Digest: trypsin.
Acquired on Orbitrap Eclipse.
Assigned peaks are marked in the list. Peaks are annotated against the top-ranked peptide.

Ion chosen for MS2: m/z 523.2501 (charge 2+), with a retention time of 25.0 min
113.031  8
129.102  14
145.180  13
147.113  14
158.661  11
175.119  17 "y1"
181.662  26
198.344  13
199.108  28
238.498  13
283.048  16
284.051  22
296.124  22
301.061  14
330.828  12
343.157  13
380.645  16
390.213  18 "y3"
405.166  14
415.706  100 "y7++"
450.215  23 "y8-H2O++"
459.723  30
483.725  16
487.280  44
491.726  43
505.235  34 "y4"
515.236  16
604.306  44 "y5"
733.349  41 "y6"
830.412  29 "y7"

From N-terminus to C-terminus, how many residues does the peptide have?
10 residues in total.

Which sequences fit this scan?
AGSPEVDTNR
How sure: 99%

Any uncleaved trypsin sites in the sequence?
Zero missed sites.

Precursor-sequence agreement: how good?
We calculate m/z 523.2491, so the error is +2.0 ppm.